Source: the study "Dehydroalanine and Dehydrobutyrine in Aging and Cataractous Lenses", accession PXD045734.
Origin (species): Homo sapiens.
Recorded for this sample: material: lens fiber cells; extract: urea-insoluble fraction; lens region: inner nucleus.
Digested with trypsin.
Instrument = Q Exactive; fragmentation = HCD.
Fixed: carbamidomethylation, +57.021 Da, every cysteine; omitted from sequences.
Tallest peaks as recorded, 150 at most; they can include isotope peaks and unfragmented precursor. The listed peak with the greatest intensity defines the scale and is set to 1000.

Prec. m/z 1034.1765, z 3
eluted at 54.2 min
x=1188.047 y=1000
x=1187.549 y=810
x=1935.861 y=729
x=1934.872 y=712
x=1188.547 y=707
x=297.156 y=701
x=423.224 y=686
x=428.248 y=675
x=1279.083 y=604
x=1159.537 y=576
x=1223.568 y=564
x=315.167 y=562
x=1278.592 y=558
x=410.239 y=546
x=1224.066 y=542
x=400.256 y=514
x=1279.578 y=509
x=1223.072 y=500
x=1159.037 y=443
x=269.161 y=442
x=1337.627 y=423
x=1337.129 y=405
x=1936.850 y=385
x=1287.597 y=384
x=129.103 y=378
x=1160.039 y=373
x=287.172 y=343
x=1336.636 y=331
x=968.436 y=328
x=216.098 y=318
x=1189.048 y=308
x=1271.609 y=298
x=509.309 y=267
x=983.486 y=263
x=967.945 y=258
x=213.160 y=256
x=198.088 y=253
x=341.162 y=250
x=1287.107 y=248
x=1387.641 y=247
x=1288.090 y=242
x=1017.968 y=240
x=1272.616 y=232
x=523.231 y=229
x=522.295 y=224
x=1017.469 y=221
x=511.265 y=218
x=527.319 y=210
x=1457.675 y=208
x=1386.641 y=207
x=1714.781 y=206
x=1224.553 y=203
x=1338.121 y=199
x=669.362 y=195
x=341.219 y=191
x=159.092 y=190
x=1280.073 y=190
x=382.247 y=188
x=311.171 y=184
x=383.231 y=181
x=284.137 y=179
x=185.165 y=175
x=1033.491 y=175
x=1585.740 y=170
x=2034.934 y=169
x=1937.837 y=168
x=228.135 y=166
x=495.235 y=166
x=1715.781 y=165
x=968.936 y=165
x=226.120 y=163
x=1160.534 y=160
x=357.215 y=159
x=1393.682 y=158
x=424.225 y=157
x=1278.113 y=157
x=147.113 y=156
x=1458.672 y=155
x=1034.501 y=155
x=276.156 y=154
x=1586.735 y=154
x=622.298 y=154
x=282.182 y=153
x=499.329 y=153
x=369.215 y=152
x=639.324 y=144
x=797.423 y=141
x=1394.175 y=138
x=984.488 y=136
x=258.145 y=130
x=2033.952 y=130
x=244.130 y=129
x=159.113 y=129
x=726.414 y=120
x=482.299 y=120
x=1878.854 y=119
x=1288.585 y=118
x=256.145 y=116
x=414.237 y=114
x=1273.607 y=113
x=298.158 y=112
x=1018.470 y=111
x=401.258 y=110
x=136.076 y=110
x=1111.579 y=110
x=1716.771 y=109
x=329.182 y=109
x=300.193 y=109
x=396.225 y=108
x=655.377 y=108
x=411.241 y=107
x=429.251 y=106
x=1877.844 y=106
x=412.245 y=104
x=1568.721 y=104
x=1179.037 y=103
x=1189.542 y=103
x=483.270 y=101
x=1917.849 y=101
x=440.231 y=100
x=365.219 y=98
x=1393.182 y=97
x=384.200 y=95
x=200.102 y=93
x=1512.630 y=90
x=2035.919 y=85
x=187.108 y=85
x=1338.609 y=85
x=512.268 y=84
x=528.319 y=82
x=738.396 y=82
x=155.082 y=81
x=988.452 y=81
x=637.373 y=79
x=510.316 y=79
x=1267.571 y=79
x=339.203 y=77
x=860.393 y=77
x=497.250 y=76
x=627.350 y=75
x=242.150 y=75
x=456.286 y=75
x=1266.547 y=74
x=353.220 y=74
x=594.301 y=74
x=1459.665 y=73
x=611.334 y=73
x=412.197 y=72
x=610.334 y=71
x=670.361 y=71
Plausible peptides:
  AGSVLVQAGPWVGYEQAN(deam)CKGEQFVFEK at M+1 | 90%
Theoretical neutral mass: 3098.4808 Da | Matched intensity: 79% | Backbone bonds with an ion: 23 of 27 | Organism: Homo sapiens
Fragment annotation: y1 (147.113), y2 (276.156), y3 (423.224), y4 (522.295), y5 (669.362), y6 (797.423), y8 (983.486), y9 (1111.579), y10 (1271.609), y11 (1386.641), y12 (1457.675), y13 (1585.740), y14 (1714.781), y15 (1877.844), y16 (1934.872), y16 2+ (967.945), y17 (2033.952), y17 2+ (1017.469), y19 2+ (1159.037), y20 2+ (1187.549), y21 2+ (1223.072), y22 2+ (1287.107), y23 2+ (1336.636), y24 2+ (1393.182), b3 (216.098), b4 (315.167), b5 (428.248), b6 (527.319), b7 (655.377), b8 (726.414), y1-H2O (129.103), y2-H2O (258.145), y13-NH3 (1568.721), y16-NH3 (1917.849), y20-NH3 2+ (1179.037), y22-NH3 2+ (1278.592), b3-H2O (198.088), b4-H2O (297.156), b5-H2O (410.239), b6-H2O (509.309), b7-H2O (637.373), a4 (287.172), a5 (400.256), a6 (499.329), GP internal (155.082), SV-CO internal (159.113), VL-CO internal (185.165), SV internal (187.108), QA internal (200.102), VL internal (213.160), AGP internal (226.120), VQ internal (228.135), GSV internal (244.130), SVL-H2O internal (282.182), SVL internal (300.193), GPW internal (341.162), LVQ internal (341.219), GSVL internal (357.215), AGPW internal (412.197), GPWV internal (440.231), imm Y (136.076), imm W (159.092), b4-H2O isotope (298.158), a5 isotope (401.258), b5-H2O isotope (411.241), y3 isotope (424.225), b5 isotope (429.251), b6-H2O isotope (510.316), b6 isotope (528.319), y5 isotope (670.361), y8 isotope (984.488), y17 2+ isotope (1017.968), y17 2+ 2nd isotope (1018.470), y19 2+ isotope (1159.537), y19 2+ 2nd isotope (1160.039), y19 2+ 3rd isotope (1160.534), y20 2+ isotope (1188.047), y20 2+ 2nd isotope (1188.547), y20 2+ 3rd isotope (1189.048), y21 2+ isotope (1223.568), y21 2+ 2nd isotope (1224.066), y10 isotope (1272.616), y22-NH3 2+ isotope (1279.083), y22-NH3 2+ 2nd isotope (1279.578), y22-NH3 2+ 3rd isotope (1280.073), y23 2+ isotope (1337.129), y23 2+ 2nd isotope (1337.627), y23 2+ 3rd isotope (1338.121), y11 isotope (1387.641), y24 2+ isotope (1393.682), y24 2+ 2nd isotope (1394.175), y12 isotope (1458.672), y12 2nd isotope (1459.665), y13 isotope (1586.735), y14 isotope (1715.781), y14 2nd isotope (1716.771), y15 isotope (1878.854), y16 isotope (1935.861), y16 2nd isotope (1936.850), y16 3rd isotope (1937.837)